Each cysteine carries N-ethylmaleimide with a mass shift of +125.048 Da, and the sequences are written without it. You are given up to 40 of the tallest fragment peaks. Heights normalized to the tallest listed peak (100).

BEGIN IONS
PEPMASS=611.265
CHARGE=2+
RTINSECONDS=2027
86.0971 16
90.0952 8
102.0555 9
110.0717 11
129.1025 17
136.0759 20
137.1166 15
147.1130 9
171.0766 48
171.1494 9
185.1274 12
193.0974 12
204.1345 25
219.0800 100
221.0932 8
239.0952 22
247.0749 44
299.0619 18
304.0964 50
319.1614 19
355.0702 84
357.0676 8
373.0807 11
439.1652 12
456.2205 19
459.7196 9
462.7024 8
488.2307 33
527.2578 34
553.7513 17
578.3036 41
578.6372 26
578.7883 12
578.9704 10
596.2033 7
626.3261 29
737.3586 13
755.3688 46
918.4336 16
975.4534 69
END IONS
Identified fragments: 147.1130 y1; 204.1345 y2; 319.1614 y3; 456.2205 y4; 527.2578 y5; 626.3261 y6; 755.3688 y7; 918.4336 y8; 459.7196 y8++; 975.4534 y9; 488.2307 y9++; 553.7513 y10++; 247.0749 b2; 304.0964 b3; 596.2033 b5; 129.1025 y1-H2O; 737.3586 y7-H2O; 219.0800 a2; 193.0974 int(GY-CO); 221.0932 int(GY); 102.0555 imm. E; 110.0717 imm. H; 136.0759 imm. Y
Proposed peptide: DMGYEVAHN(+0.98)GK 99%
Modified residues: deamidation on N9
Molecular formula: C51H76N14O19S
Calculated mass: 1220.5132 Da
Explained intensity: 63%
Cleavages seen: 10 of 10
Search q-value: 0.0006
From protein: protein-serine/threonine phosphatase (PpD3, Q9VH81)
Observed mass: 1220.515 Da
Order taken from the database: none

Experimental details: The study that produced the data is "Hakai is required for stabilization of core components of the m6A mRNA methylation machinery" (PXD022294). The analysed material came from Drosophila melanogaster. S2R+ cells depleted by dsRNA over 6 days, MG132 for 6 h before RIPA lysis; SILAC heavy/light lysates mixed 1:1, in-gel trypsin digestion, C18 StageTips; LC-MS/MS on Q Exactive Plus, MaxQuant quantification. Experimental condition: strain: S2R+; material: cells; silac mix: Hakai knockdown (heavy) vs lacZ control knockdown (light), forward. The protease used was trypsin. Instrument = Q Exactive Plus; fragmentation = HCD.